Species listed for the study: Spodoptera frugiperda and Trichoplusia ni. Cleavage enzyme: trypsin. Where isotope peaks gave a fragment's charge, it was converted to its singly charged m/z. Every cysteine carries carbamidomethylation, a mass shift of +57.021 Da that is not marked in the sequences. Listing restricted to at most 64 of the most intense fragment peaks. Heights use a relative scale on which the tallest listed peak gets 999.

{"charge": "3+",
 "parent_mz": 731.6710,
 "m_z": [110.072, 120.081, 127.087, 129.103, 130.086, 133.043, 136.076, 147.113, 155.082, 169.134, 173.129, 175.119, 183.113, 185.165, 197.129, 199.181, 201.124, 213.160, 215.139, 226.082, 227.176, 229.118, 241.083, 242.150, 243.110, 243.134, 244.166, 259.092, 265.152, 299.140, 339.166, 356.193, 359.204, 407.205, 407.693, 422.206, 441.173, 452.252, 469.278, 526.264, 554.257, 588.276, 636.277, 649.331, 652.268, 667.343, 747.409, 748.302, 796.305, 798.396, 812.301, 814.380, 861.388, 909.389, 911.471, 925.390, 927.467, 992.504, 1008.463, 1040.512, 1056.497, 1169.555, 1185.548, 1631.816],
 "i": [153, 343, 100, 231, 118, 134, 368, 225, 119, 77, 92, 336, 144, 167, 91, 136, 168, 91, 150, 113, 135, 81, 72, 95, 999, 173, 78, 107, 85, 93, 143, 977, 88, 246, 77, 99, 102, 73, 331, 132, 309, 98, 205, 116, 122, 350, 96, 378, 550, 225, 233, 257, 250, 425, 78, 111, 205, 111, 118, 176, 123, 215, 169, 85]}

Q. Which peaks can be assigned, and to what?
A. 175.12: y1+, 407.21: y3+, 636.28: y5+, 796.31: y6+, 909.39: y7+, 1008.46: y8+, 441.17: b4+, 554.26: b5+, 667.34: b6+, 814.38: b7+, 407.69: b7++, 927.47: b8+, 1056.50: b9+, 1185.55: b10+, 649.33: b6-H2O+, 992.50: b9-CH4SO+, 526.26: a5+, 110.07: imm(H), 133.04: imm(C(cam))

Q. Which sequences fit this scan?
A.
* SESHLLM(ox)LEEVICNDTMR	98%

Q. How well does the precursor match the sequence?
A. Compared with the calculated m/z (731.6710), the error amounts to 0.0 ppm.

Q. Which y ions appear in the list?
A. y1, y3, y5, y6, y7 and y8.